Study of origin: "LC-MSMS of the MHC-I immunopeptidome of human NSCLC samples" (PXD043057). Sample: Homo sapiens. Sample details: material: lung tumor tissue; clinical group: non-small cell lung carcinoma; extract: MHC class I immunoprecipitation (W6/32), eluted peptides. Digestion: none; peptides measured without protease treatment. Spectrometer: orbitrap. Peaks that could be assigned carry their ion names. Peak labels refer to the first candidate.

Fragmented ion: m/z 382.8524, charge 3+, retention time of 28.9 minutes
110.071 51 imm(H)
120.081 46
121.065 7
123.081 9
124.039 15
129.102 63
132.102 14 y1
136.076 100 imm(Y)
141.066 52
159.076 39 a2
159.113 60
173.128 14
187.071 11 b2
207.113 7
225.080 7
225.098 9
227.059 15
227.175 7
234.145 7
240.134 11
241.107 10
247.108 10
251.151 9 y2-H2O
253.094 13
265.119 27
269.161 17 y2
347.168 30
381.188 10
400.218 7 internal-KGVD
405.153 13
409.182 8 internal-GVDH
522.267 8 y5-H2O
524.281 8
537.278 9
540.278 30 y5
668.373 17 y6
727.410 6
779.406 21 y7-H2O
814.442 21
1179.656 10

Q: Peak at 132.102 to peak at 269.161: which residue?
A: It works out to 137.059, which fits histidine (H) (residue mass 137.059).

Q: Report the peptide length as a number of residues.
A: The peptide is 10 residues long.

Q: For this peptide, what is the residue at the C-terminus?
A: Leucine or isoleucine [L/I].

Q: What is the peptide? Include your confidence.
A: GEYEKGVDHL
Certainty: confident, 99%

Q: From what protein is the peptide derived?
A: Mitochondrial import receptor subunit TOM20 homolog (TOMM20, Q15388), residues 84 to 93.

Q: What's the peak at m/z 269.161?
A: m/z 269.161 corresponds to y2, i.e. the last 2 residues (HL), charge 1+.

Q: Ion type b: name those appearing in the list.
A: b2.